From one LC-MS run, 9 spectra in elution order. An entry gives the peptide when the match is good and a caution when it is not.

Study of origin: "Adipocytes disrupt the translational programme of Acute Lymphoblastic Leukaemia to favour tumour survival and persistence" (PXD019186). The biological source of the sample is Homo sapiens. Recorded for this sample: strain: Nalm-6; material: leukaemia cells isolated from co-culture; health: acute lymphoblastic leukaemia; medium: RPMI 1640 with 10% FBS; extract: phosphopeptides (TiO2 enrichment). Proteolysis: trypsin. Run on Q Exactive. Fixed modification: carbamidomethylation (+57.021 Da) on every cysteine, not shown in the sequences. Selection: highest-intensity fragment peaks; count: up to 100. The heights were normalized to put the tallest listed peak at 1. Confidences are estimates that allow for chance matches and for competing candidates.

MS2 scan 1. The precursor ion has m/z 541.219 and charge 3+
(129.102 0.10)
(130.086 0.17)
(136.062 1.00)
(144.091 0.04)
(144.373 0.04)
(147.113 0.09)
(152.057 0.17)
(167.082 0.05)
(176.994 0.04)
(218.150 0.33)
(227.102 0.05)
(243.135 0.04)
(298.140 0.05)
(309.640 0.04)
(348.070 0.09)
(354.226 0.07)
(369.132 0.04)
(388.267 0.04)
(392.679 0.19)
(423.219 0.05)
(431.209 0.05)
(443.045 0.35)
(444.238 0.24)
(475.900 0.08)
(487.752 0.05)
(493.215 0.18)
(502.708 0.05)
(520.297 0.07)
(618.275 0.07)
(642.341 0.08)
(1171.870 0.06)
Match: KRS[+79.9663]PS[+79.9663]PS[+79.9663]PTPEAK
Assignment confidence: highly likely
Runners-up: KRS[+79.9663]PS[+79.9663]PSPT[+79.9663]PEAK (less likely)
Localization is not certain.
Peak labels under the best match: y1 +K (147.113); y2 +A (218.150); y4 +PE (444.238); y6 +PT (642.341); y1-H2O (129.102); y1-NH3 (130.086); b3-H3PO4 (354.226); b5-H3PO4 (618.275); b5-H3PO4++ (309.640); internal-PEA (298.140)

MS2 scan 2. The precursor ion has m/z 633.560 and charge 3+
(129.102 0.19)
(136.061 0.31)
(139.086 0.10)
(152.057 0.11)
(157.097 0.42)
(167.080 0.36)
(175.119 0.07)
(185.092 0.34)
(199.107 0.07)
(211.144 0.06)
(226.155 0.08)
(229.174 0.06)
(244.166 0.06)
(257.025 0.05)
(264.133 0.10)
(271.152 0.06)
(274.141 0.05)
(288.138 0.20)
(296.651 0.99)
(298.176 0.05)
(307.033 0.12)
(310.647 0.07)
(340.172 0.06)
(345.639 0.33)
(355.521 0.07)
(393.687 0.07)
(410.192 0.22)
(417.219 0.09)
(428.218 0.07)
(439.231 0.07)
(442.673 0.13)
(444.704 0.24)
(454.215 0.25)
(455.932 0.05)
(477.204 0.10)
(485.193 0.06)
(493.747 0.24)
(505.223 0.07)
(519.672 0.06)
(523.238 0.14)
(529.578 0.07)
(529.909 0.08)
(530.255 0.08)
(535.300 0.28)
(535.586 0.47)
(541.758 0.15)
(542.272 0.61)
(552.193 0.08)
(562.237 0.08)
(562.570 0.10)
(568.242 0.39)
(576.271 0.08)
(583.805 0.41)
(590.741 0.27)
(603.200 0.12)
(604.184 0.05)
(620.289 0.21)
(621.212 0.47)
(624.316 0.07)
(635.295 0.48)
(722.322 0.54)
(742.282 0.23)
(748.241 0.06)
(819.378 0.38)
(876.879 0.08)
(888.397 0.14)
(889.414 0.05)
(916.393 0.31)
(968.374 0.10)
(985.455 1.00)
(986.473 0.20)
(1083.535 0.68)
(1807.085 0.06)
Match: RNS[+79.9663]NS[+79.9663]PPS[+79.9663]PSSMNQR
Assignment confidence: highly likely
Peak labels: y1 +R (175.119); y3 +NQ (417.219); y5 +SM (635.295); y6 +S (722.322); y7 +P (819.378); y7++ (410.192); y10++ +PPS[+79.9663] (590.741); b2 +RN (271.152); b4 +S[+79.9663]N (552.193); y8-H3PO4 (888.397); y8-H2O (968.374); y8-H3PO4++ (444.704); y9-H3PO4 (985.455); y10-H3PO4++ (541.758); b3-H3PO4 (340.172); b4-H3PO4 (454.215); b5-H3PO4 (621.212)

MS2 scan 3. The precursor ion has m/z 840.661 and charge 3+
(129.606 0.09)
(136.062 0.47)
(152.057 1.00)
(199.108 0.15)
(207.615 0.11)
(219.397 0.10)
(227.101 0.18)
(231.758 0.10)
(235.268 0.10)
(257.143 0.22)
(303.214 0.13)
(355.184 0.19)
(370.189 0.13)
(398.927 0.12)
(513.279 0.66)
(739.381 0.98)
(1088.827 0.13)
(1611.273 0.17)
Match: EEGPPPPS[+79.9663]PDGASS[+79.9663]DAEPEPPSGR at M+1
Assignment confidence: less likely
Runners-up: EEGPPPPS[+79.9663]PDGAS[+79.9663]SDAEPEPPSGR at M+1 (less likely); EEGPPPPSPDGAS[+79.9663]S[+79.9663]DAEPEPPSGR at M+1 (less likely)
Localization is not certain.
Peak labels under the best match: y5 (513.279); y5++ (257.143); y7 +PE (739.381); y7++ (370.189)

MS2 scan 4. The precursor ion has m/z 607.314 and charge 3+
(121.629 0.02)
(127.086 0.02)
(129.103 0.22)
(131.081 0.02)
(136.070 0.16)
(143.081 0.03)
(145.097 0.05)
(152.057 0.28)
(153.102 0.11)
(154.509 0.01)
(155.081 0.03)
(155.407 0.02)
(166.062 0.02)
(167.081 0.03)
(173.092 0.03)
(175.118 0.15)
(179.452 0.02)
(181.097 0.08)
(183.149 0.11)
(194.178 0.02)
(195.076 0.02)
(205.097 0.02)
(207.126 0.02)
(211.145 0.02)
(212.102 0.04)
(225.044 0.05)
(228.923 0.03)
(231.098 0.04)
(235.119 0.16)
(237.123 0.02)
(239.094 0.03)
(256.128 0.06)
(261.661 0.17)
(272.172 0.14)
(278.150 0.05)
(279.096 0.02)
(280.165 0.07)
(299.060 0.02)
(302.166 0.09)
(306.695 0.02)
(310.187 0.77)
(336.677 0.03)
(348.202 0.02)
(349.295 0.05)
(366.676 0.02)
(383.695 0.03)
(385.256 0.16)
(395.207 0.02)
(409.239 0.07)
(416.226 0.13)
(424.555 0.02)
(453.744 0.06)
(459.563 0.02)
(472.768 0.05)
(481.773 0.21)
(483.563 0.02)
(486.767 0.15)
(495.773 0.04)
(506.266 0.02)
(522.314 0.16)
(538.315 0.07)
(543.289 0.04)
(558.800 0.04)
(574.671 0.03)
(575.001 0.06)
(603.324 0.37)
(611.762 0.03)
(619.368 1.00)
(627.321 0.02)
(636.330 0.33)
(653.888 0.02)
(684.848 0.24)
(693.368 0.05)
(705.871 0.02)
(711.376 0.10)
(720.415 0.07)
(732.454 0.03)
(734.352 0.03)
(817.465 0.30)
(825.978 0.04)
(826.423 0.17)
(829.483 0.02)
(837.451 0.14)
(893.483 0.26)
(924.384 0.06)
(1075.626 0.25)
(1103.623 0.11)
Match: IIYGDPVT[+79.9663]FLPHLPR at M+2
Assignment confidence: less likely
Runners-up: IIY[+79.9663]GDPVTFLPHLPR at M+2 (less likely); AASDIAMTELPPTHPIR (less likely)
Peak labels under the best match: y1 +R (175.118); y2 +P (272.172); y3 +L (385.256); y4 +H (522.314); y4++ (261.661); y5 +P (619.368); y5++ (310.187); y6 +L (732.454); internal-LPH (348.202)

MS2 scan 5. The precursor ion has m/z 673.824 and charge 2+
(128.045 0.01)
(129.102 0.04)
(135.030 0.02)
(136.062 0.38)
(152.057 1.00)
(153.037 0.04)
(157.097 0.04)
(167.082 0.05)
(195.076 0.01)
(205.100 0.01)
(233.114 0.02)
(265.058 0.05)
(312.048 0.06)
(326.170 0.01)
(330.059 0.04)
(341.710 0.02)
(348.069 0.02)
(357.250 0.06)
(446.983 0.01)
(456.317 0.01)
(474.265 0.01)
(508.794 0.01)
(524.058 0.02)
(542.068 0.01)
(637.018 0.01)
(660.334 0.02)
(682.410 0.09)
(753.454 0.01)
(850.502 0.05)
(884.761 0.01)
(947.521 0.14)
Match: TMPS[+79.9663]PAPEVPLK
Assignment confidence: more likely than not
Runners-up: T[+79.9663]MPSPAPEVPLK (less likely)
Localization is not certain.
Peak labels under the best match: y3 +PLK (357.250); y4 +V (456.317); y6 +PE (682.410); y6++ (341.710); y7 +A (753.454); y8 +P (850.502); y1-H2O (129.102); y10-H3PO4++ (508.794); a2 (205.100)

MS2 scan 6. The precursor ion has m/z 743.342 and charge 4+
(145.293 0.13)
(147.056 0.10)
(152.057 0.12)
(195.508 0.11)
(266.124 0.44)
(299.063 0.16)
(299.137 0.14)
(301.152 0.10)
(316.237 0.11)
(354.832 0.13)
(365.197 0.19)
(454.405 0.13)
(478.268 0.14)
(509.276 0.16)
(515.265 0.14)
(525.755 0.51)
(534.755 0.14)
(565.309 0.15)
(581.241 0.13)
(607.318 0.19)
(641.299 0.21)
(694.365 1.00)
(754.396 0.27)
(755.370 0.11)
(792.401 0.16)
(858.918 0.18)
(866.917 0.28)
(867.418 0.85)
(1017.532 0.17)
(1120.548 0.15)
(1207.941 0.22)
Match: AGHVLSSSAGNSAPNSPMAMLHIGS[+79.9663]NPER at M+1
Assignment confidence: highly likely
Peak labels: y4 (515.265); b3 +AGH (266.124); b4 +V (365.197); b5 +L (478.268); b6 +S (565.309); b10 (867.418); b12++ +NS (534.755); y6-H3PO4 (641.299); y7-H3PO4 (754.396); y16-H3PO4++ (866.917); b9-H2O (792.401); b12-H2O++ (525.755); internal-PNS (299.137)

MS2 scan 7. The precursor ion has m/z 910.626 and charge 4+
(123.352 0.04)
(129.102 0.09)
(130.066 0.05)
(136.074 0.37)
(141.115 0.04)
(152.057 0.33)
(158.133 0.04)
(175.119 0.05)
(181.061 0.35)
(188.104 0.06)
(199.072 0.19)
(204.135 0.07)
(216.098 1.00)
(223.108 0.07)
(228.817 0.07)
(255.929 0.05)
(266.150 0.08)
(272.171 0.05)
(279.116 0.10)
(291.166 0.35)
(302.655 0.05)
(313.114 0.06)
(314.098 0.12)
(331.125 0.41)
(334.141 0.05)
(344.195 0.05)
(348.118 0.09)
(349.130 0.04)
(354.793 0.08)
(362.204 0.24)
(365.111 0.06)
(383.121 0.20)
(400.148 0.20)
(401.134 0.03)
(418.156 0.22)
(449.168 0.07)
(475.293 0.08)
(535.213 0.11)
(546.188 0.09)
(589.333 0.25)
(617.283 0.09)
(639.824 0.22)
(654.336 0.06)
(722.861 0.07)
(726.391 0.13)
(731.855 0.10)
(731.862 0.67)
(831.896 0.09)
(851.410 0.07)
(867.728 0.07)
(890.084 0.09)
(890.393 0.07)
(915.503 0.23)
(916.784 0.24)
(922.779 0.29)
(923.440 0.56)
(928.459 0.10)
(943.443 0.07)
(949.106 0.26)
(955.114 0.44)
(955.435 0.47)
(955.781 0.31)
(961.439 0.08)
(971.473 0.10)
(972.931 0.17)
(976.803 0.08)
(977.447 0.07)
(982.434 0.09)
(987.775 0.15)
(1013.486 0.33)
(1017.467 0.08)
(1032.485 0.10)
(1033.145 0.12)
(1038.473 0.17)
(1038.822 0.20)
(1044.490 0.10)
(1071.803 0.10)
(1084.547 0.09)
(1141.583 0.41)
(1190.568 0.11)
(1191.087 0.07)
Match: SQDSYPVS[+79.9663]PRPFSS[+79.9663]PSMS[+79.9663]PSHGMNIHNLASGK
Assignment confidence: about even
Runners-up: SQDSYPVS[+79.9663]PRPFS[+79.9663]SPSMS[+79.9663]PSHGMNIHNLASGK (less likely); SQDSYPVSPRPFS[+79.9663]S[+79.9663]PSMS[+79.9663]PSHGMNIHNLASGK (less likely)
Localization is not certain.
Peak labels under the best match: y2 +GK (204.135); y3 +S (291.166); y4 +A (362.204); y5 +L (475.293); y6 +N (589.333); y7 +H (726.391); y10 +MNI (1084.547); y11 +G (1141.583); y12++ +H (639.824); y14++ +PS (731.862); y18++ (972.931); b2 +SQ (216.098); b3 +D (331.125); b4 +S (418.156); y1-H2O (129.102); y4-H2O (344.195); y14-H2O++ (722.861); y16-H3PO4++ (831.896); b2-NH3 (199.072); b3-H2O (313.114); b3-NH3 (314.098); b4-H2O (400.148); b4-NH3 (401.134); a2 (188.104); internal-PVS[+79.9663]PR (617.283); imm Y (136.074)

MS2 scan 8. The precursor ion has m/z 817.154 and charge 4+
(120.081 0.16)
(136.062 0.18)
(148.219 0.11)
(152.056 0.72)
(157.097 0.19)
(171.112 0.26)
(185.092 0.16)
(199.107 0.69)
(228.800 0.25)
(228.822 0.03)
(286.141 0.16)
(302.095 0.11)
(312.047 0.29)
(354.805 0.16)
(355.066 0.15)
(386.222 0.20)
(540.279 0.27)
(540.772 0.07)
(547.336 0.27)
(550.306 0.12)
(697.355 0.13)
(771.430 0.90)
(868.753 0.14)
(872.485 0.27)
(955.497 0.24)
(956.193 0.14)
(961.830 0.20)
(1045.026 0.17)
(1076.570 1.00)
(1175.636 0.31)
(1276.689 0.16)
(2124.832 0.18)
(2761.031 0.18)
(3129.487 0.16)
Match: TPSPSSSRPIS[+79.9663]PGLSYASHTVGFTPPTSLTR
Assignment confidence: about even
Runners-up: TPSPSS[+79.9663]SRPISPGLSYASHTVGFTPPTSLTR (less likely); TPSPSSS[+79.9663]RPISPGLSYASHTVGFTPPTSLTR (less likely); TPSPS[+79.9663]SSRPISPGLSYASHTVGFTPPTSLTR (less likely)
Localization is not certain.
Peak labels under the best match: y7 (771.430); y7++ (386.222); y8 +T (872.485); y10 +GF (1076.570); y11 +V (1175.636); y12 +T (1276.689); y20++ (1045.026); b2 +TP (199.107); b3 +S (286.141); b11-H3PO4++ (540.279); a2 (171.112); internal-VG (157.097); internal-PS (185.092); imm F (120.081)

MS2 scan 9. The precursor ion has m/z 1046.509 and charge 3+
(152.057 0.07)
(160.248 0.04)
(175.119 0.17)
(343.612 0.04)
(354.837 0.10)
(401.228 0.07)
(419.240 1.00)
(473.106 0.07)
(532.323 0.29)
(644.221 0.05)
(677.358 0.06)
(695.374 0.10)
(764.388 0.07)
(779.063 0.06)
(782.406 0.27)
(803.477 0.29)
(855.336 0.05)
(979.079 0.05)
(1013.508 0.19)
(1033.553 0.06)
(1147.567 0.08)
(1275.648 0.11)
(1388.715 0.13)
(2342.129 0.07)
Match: PGPTQTLSPNGENNNDIIQDNN[+0.9840]GTIIPFR
Assignment confidence: highly likely
Peak labels: y1 +R (175.119); y3 +PF (419.240); y4 +I (532.323); y7 +GTI (803.477); y10 +DNN[+0.9840] (1147.567); y11 +Q (1275.648); y12 +I (1388.715); b7 (695.374); b8 +S (782.406); y3-H2O (401.228); b7-H2O (677.358); b8-H2O (764.388)